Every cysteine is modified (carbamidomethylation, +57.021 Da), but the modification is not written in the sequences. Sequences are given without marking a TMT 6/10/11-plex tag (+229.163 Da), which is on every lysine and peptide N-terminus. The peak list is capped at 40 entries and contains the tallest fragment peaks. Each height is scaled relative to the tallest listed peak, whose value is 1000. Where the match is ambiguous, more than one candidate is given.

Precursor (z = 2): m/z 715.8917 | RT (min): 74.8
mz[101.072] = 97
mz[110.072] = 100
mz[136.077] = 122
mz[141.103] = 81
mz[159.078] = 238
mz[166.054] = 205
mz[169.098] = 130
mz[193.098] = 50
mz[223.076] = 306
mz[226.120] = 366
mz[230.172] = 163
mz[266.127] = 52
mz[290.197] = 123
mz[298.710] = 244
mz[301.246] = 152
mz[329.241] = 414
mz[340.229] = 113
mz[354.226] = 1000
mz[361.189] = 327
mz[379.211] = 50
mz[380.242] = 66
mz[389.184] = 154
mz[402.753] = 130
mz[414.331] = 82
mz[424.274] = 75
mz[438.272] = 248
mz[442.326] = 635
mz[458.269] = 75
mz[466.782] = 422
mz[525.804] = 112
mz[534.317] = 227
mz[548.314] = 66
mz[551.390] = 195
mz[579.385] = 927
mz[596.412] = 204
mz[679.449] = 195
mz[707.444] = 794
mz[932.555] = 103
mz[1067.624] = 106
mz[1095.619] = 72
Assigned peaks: 166.054 y1 +M(ox), 223.076 y2 +G, 329.241 b1 +V, 442.326 b2 +I, 579.385 b3 +H, 707.444 b4 +Q, 402.753 b5^2+ +P, 438.272 b6^2+ +A, 932.555 b7 +G, 466.782 b7^2+, 1095.619 b8 +Y, 548.314 b8^2+, 159.078 y2-CH4SO, 458.269 b7-NH3^2+, 301.246 a1, 414.331 a2, 551.390 a3, 679.449 a4, 1067.624 a8, 141.103 internal PA-CO, 169.098 internal PA, 226.120 internal QP, 266.127 internal HQ, 379.211 internal IHQ, 389.184 internal PAGY, 101.072 Imm-Q, 110.072 Imm-H, 136.077 Imm-Y, 230.172 tag ion
Peptide: VIHQPAGYIGM(ox), probability 99%
Monoisotopic mass: 1429.7591 Da | Explained intensity: 72% | Organism: Desulfitobacterium hafniense | Precursor neutral mass: 1429.769 Da | Specificity: one end was not made by the enzyme

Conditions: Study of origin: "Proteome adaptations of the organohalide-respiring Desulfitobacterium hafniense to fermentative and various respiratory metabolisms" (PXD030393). Taxon: Desulfitobacterium hafniense DCB-2. Conditions of this sample: strain: DCB-2; material: cells; extract: OFF-Gel peptide fraction; fraction: 09. Digestion protease: trypsin. How were the spectra acquired? On Orbitrap Fusion Lumos, using HCD.